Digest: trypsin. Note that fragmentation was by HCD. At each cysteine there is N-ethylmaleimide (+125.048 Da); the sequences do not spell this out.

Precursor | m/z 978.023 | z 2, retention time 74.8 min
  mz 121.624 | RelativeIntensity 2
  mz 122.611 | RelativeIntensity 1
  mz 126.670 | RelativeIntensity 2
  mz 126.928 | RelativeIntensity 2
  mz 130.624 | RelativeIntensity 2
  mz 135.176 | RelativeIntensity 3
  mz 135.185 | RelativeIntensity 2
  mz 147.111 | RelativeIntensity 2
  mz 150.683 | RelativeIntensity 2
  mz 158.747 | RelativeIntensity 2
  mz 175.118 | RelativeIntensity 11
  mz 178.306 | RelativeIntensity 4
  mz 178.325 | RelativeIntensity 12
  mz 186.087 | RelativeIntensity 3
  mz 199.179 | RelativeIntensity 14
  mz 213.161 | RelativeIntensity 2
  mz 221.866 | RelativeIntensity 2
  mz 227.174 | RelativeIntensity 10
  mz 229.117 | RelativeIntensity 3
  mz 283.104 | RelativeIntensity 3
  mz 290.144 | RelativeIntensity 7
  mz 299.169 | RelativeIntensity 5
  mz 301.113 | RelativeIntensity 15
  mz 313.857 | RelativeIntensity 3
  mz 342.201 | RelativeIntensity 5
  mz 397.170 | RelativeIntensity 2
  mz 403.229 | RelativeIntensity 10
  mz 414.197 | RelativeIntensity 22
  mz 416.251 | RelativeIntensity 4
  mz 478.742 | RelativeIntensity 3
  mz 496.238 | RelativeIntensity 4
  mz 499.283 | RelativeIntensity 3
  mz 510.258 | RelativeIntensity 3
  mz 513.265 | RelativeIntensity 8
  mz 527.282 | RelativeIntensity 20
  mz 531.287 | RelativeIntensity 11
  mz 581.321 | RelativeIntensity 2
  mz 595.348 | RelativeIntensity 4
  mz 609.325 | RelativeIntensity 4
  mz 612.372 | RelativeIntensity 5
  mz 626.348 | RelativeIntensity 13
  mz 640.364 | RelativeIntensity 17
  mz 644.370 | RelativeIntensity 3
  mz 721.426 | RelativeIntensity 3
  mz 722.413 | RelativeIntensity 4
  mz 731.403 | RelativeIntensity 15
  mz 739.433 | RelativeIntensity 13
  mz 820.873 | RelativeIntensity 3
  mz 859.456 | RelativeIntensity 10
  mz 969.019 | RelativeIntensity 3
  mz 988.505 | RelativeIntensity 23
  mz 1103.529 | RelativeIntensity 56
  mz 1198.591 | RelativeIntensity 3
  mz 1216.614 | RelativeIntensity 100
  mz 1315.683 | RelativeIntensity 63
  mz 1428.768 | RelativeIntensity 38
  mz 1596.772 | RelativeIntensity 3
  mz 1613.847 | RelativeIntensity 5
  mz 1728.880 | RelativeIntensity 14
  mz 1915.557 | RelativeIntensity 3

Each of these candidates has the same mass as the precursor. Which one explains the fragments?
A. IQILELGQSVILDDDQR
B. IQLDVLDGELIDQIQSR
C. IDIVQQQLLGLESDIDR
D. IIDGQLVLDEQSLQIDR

Which one? D, IIDGQLVLDEQSLQIDR. b and y ions matched to peaks: 1 for A, 2 for B, 6 for C and 19 for D.

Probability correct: 0.99
Assignments: 175.118 [y1+], 186.087 [internal GQ], 199.179 [a2+], 213.161 [internal LV], 227.174 [b2+], 229.117 [internal ID], 290.144 [y2+], 299.169 [internal GQL], 301.113 [internal DGQ], 342.201 [b3+], 403.229 [y3+], 414.197 [internal IDGQ], 499.283 [a5+], 510.258 [b5-NH3+], 527.282 [b5+], 531.287 [y4+], 612.372 [a6+], 640.364 [b6+], 644.370 [y5+], 721.426 [b7-H2O+], 722.413 [b7-NH3+], 731.403 [y6+], 739.433 [b7+], 859.456 [y7+], 969.019 [precursor-H2O++], 988.505 [y8+], 1103.529 [y9+], 1198.591 [y10-H2O+], 1216.614 [y10+], 1315.683 [y11+], 1428.768 [y12+], 1613.847 [y14+], 1728.880 [y15+]